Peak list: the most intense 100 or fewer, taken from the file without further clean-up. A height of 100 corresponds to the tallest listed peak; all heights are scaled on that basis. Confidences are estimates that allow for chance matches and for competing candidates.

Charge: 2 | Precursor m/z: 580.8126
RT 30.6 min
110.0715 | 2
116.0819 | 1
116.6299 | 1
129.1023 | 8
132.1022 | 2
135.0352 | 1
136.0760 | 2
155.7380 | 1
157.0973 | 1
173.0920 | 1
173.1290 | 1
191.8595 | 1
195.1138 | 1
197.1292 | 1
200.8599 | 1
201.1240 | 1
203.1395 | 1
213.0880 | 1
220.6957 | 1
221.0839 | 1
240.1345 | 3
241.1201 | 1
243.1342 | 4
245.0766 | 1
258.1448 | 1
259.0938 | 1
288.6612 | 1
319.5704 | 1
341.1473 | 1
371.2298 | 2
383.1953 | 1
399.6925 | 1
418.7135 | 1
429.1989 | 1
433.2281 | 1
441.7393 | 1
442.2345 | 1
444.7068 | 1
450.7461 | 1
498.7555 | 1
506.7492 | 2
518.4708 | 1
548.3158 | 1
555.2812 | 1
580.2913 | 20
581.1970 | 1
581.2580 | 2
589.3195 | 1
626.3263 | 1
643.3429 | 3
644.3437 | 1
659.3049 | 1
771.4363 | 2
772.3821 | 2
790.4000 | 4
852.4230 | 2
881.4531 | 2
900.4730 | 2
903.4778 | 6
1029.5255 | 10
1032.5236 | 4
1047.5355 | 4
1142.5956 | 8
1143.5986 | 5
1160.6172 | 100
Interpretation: KELSNAKEEL
Match confidence: 99%
Next best: -
Calculated monoisotopic mass: 1159.6085 Da; Precursor error: +1.9 ppm; Intensity explained: 64%; Bond coverage: 8 of 9; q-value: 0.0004; From protein: Myomegalin (PDE4DIP, Q5VU43); Neutral mass: 1159.611 Da
Interpreted peaks:
m/z 132.1022: y(1)
m/z 240.1345: b(2)-H2O
m/z 241.1201: b(2)-NH3
m/z 243.1342: y(2)-H2O
m/z 258.1448: b(2)
m/z 371.2298: b(3)
m/z 441.7393: b(8)-H2O^2
m/z 442.2345: b(8)-NH3^2
m/z 450.7461: b(8)^2
m/z 506.7492: b(9)-NH3^2
m/z 555.2812: b(5)-NH3
m/z 589.3195: y(5)
m/z 643.3429: b(6)
m/z 644.3437: b(6) isotope
m/z 771.4363: b(7)
m/z 772.3821: y(7)-H2O
m/z 790.4000: y(7)
m/z 900.4730: b(8)
m/z 903.4778: y(8)
m/z 1029.5255: b(9)
m/z 1032.5236: y(9)
m/z 1160.6172: precursor

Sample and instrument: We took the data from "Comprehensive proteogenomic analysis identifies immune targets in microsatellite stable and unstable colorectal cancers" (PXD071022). The sample was obtained from Homo sapiens. The sample: material: primary tumor tissue (colon); clinical group: colorectal adenocarcinoma; extract: HLA class I peptides (W6/32 immunoprecipitation). No protease was used to prepare these peptides. Spectra from Orbitrap Ascend.